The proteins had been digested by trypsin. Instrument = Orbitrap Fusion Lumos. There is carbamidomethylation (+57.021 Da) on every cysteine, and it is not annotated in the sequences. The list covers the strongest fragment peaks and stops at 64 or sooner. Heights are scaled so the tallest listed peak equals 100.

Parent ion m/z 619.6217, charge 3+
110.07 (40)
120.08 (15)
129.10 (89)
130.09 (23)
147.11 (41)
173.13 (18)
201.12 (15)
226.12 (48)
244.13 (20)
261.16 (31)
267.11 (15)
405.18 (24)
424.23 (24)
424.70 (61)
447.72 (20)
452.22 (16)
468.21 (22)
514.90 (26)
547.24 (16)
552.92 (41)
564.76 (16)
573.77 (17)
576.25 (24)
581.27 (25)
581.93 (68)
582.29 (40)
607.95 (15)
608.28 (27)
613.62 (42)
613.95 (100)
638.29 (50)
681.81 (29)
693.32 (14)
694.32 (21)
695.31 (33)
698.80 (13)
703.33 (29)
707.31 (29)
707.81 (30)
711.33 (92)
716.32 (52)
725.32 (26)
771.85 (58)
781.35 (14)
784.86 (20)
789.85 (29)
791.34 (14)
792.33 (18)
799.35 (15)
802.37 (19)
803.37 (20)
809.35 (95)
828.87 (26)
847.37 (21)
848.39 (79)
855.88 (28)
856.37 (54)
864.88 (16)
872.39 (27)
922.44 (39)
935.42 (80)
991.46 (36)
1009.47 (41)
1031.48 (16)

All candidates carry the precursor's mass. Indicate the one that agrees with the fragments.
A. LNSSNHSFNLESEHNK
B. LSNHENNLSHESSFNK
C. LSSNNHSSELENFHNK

B
Totals of matched b and y ions: 5 for A, 25 for B and 6 for C.

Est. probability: 99%
Explained peaks:
y(1)+: 147.11
y(2)+: 261.16
y(5)+: 582.29
y(6)+: 711.33
y(7)+: 848.39
y(7)++: 424.70
y(8)+: 935.42
y(8)++: 468.21
y(12)++: 703.33
y(13)++: 771.85
y(13)+++: 514.90
y(14)++: 828.87
y(14)+++: 552.92
y(15)++: 872.39
y(15)+++: 581.93
b(2)+: 201.12
b(4)+: 452.22
b(5)+: 581.27
b(6)+: 695.31
b(7)+: 809.35
b(7)++: 405.18
b(8)+: 922.44
b(9)+: 1009.47
b(10)++: 573.77
b(11)++: 638.29
b(12)++: 681.81
b(13)++: 725.32
b(15)++: 855.88
y(1)-H2O+: 129.10
y(1)-NH3+: 130.09
y(2)-NH3+: 244.13
y(6)-H2O+: 693.32
y(9)-NH3+: 1031.48
b(7)-H2O+: 791.34
b(7)-NH3+: 792.33
b(9)-H2O+: 991.46
b(10)-H2O++: 564.76
b(13)-H2O++: 716.32
b(14)-H2O++: 789.85
b(15)-NH3++: 847.37
a(2)+: 173.13
a(4)+: 424.23
p-H2O+++: 613.62
p-NH3+++: 613.95
internal HE: 267.11
imm H: 110.07
imm F: 120.08
b(15)++ isotope: 856.37